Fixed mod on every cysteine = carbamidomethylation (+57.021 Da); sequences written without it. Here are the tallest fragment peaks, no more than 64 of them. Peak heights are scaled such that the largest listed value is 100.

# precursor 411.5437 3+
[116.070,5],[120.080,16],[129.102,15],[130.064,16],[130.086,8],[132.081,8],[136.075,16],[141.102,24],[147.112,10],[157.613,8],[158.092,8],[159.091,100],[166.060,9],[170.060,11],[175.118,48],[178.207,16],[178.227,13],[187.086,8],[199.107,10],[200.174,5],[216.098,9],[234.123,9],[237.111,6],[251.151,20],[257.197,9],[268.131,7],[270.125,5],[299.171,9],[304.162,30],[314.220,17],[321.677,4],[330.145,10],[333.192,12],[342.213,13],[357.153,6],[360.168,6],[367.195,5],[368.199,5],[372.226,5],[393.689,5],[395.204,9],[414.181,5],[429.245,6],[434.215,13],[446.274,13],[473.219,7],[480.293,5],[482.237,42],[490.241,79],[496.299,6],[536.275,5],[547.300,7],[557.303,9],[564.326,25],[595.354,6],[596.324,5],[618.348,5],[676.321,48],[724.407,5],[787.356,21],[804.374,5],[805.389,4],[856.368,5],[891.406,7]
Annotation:
* 175.118 = y1
* 304.162 = y2
* 490.241 = y3
* 676.321 = y4
* 804.374 = y5
* 891.406 = y6
* 342.213 = b2
* 429.245 = b3
* 557.303 = b4
* 158.092 = y1-NH3
* 473.219 = y3-NH3
* 237.111 = y3-NH3(2+)
* 330.145 = y4-NH3(2+)
* 787.356 = y5-NH3
* 393.689 = y5-H2O(2+)
* 314.220 = a2
* 216.098 = internal SQ
* 159.091 = imm W
Top hit: K[GG]VSQWWER
Posterior probability: 99%
Molecular formula: C56H81N17O15
Monoisotopic mass: 1231.6098 Da
Precursor error: -0.4 ppm
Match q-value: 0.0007
Protein match: Very-long-chain (3R)-3-hydroxyacyl-CoA dehydratase 3 (HACD3, Q9P035)
Location: 85-92
Taxon: Homo sapiens
Observed mass: 1231.609 Da
Stretches of unproven order: K1-V2

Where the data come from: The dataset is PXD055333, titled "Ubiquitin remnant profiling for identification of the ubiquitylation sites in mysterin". The biological material was derived from Homo sapiens. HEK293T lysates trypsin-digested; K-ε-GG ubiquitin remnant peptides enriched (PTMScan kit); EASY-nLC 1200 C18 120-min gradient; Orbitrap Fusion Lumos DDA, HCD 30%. Conditions of this sample: strain: HEK293T; material: cells; genotype: mysterin ATPase mutant (K2426A/K2775A) overexpression; extract: K-ε-GG ubiquitin remnant peptide enrichment. The proteins had been digested by trypsin. The peptide ions were fragmented by HCD; the mass spectrometer was Orbitrap Fusion Lumos.